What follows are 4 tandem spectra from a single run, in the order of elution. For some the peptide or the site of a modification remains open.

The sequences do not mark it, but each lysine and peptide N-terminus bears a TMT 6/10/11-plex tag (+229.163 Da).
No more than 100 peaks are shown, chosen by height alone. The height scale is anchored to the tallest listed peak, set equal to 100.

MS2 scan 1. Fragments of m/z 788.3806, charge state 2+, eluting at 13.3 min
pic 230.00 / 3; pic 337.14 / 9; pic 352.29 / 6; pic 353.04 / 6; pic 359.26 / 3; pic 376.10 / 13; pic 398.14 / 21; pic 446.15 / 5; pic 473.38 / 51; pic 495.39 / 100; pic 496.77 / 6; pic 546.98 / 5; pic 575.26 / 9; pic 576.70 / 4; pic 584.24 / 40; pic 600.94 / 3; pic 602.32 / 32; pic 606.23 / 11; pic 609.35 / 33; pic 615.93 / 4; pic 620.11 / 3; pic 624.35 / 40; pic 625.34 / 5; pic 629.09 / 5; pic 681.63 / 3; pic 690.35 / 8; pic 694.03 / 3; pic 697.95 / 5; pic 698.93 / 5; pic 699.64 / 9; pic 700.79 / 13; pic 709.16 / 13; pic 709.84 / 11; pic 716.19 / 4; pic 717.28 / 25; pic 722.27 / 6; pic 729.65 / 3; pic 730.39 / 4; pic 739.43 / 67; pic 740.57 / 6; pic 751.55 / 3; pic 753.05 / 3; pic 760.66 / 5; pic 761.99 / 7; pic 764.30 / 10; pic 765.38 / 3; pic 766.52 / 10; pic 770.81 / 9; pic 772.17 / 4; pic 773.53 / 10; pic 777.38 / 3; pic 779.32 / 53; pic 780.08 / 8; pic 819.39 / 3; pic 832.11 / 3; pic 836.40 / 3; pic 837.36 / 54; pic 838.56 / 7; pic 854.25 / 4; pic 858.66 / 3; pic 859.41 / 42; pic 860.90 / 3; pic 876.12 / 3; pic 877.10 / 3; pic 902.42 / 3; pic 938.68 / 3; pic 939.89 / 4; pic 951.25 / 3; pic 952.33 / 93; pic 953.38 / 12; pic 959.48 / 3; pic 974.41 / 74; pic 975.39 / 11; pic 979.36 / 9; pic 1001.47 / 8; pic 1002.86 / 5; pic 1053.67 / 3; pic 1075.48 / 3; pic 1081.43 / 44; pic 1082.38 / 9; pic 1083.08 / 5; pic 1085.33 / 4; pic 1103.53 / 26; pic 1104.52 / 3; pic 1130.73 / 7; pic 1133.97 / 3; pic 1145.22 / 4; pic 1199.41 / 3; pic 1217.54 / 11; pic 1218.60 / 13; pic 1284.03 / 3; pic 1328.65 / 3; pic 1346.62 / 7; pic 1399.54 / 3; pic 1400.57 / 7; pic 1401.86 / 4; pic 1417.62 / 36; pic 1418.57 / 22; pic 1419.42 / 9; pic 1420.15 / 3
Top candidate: ESEFDDEPK + a sodium ion in place of a proton (+21.982 Da) (site open)
Assignment confidence: 0.90
Labelled peaks: [(376.10, "y1"), (446.15, "b2"), (473.38, "y2"), (575.26, "b3"), (606.23, "y3-H2O"), (609.35, "y8(2+)"), (624.35, "y3"), (625.34, "y3 iso1"), (739.43, "y4"), (740.57, "y4 iso1"), (779.32, "prec-H2O(2+)"), (819.39, "b5-H2O"), (836.40, "y5-H2O"), (837.36, "b5"), (838.56, "b5 iso1"), (952.33, "b6"), (953.38, "b6 iso1"), (1001.47, "y6"), (1075.48, "a7"), (1085.33, "b7-H2O"), (1103.53, "b7"), (1104.52, "b7 iso1"), (1217.54, "y8")]

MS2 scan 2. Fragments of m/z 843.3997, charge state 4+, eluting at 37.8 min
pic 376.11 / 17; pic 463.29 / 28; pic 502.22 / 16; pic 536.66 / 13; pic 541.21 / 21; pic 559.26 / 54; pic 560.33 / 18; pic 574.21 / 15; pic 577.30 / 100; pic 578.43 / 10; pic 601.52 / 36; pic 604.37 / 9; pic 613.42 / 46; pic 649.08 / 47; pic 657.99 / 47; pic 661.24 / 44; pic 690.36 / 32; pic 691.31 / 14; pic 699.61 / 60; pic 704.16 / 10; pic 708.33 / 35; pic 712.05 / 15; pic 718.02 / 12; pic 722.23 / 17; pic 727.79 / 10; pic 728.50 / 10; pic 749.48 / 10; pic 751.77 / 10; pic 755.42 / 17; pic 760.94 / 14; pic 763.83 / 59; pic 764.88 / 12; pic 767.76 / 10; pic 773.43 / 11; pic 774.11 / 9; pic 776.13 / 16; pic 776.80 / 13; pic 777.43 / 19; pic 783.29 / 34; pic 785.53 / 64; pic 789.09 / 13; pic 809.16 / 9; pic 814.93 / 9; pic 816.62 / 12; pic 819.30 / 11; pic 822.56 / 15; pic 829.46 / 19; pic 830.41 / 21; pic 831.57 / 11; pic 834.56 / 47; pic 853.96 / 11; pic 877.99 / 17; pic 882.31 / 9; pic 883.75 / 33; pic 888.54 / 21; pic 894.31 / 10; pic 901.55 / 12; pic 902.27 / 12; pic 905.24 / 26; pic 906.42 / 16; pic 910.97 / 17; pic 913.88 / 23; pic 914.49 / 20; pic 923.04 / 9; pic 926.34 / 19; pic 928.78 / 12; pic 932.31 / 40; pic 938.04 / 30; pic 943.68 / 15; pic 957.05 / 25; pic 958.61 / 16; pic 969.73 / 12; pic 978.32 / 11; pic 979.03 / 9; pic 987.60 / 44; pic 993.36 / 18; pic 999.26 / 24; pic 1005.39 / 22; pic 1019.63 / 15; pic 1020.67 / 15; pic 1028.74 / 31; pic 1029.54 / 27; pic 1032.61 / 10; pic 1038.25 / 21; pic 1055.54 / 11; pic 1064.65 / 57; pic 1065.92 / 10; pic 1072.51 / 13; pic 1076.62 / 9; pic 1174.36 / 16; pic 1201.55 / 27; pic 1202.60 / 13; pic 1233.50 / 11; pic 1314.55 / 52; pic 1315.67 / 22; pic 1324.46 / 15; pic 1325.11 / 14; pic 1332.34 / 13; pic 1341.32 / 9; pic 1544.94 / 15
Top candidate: GESASPANEEITEEQNGTAN[+0.9840]GFSEINSK via the M+1 peak
Assignment confidence: 0.70
Also possible: GESASPANEEITEEQN[+0.9840]GTANGFSEINSK via the M+1 peak - 0.15
Labelled peaks under the best match: [(376.11, "y1"), (463.29, "y2"), (559.26, "y3-H2O"), (560.33, "y3-H2O iso1"), (574.21, "b4"), (577.30, "y3"), (578.43, "y3 iso1"), (613.42, "y9(2+)"), (661.24, "b5"), (690.36, "y4"), (691.31, "y4 iso1"), (708.33, "b12(2+)"), (727.79, "y12(2+)"), (819.30, "y5"), (829.46, "b7"), (901.55, "b15(2+)"), (906.42, "y6"), (913.88, "y15(2+)"), (926.34, "b8-NH3"), (958.61, "b16(2+)"), (1028.74, "y17(2+)"), (1072.51, "b9"), (1201.55, "b10"), (1202.60, "b10 iso1"), (1314.55, "b11"), (1315.67, "b11 iso1")]

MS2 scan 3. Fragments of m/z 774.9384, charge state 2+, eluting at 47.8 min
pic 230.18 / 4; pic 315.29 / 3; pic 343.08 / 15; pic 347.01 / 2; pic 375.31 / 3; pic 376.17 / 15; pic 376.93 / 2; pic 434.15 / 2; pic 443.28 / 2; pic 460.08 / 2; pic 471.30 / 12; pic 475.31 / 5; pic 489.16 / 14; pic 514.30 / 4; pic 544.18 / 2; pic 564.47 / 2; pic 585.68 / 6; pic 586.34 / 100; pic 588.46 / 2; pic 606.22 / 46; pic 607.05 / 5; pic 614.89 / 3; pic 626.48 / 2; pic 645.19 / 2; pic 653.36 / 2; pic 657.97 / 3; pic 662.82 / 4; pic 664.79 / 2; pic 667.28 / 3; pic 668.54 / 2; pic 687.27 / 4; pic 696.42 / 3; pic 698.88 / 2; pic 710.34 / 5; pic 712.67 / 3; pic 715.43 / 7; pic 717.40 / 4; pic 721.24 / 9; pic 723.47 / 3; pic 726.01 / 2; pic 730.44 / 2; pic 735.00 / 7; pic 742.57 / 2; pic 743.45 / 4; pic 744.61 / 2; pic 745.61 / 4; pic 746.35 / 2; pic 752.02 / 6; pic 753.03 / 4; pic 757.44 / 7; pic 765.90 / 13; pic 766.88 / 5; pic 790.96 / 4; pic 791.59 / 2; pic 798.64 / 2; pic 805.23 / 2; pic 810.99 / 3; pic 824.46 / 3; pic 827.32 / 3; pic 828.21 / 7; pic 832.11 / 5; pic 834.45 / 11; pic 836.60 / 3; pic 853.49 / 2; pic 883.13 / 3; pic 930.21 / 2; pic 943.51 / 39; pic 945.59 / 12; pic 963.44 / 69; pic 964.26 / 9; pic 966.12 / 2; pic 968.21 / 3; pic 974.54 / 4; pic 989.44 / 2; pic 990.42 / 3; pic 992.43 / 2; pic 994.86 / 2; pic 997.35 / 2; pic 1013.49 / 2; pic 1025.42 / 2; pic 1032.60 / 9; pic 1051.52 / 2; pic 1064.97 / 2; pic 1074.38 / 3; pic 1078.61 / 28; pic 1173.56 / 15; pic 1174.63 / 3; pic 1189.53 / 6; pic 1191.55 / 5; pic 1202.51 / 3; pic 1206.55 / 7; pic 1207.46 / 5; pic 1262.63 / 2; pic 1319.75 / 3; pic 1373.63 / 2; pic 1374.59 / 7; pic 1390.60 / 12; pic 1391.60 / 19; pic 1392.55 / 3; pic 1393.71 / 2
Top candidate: LQN[+0.9840]ELDMVK
Assignment confidence: 0.99
Labelled peaks: [(315.29, "a1"), (343.08, "b1"), (376.17, "y1"), (443.28, "a2"), (471.30, "b2"), (475.31, "y2"), (586.34, "b3"), (606.22, "y3"), (607.05, "y3 iso1"), (715.43, "b4"), (721.24, "y4"), (765.90, "prec-H2O(2+)"), (834.45, "y5"), (943.51, "b6"), (945.59, "y6-H2O"), (963.44, "y6"), (964.26, "y6 iso1"), (1074.38, "b7"), (1078.61, "y7"), (1173.56, "b8"), (1174.63, "b8 iso1"), (1189.53, "y8-NH3"), (1206.55, "y8"), (1207.46, "y8 iso1")]

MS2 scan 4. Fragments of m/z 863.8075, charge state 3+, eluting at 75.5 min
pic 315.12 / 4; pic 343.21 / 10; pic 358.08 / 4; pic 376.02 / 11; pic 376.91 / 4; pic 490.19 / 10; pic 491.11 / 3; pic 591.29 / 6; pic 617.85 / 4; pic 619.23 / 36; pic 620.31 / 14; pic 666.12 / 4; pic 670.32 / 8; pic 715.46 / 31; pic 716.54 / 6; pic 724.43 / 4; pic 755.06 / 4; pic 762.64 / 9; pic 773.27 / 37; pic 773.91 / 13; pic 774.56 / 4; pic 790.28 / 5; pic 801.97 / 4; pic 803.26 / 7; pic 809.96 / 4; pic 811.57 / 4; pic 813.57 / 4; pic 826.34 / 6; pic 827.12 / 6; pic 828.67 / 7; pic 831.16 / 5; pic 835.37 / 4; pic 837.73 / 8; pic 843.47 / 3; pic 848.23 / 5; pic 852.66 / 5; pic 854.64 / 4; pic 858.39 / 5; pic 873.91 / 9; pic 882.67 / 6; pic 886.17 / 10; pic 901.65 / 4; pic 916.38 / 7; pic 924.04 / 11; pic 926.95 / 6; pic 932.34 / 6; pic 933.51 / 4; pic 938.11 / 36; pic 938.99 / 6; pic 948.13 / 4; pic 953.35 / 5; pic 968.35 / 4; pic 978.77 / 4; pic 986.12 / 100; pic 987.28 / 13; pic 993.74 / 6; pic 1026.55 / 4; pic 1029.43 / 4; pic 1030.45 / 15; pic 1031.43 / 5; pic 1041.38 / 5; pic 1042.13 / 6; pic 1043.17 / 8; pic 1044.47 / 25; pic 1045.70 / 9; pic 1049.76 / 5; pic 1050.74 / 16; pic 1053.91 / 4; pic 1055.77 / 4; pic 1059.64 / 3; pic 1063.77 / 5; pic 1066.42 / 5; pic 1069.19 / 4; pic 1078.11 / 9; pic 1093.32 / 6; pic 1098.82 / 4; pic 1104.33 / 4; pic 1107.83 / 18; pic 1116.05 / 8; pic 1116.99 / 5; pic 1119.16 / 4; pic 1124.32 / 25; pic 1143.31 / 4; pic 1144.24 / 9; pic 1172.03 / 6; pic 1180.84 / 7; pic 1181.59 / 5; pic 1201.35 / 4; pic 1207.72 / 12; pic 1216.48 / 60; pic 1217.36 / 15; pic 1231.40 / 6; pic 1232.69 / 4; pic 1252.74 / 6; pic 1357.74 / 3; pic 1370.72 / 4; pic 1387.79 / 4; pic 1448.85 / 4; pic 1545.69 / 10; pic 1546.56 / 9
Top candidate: no reliable match

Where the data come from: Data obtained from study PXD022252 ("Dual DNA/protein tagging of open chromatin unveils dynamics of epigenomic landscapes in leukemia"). Sample organism: Homo sapiens. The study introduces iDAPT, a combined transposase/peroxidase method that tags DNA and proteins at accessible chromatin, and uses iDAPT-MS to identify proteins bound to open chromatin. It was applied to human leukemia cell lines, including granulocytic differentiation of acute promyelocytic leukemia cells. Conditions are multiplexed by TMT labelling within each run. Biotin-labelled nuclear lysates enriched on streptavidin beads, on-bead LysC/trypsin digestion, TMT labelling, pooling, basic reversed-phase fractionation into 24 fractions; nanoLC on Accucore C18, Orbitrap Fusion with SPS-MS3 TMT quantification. Conditions of this sample: material: nuclear lysate; extract: streptavidin enrichment of biotin-tagged chromatin proteins. Protease for the digest: trypsin. These are CID spectra acquired on LTQ Orbitrap. Fragment tolerance: 0.5 m/z.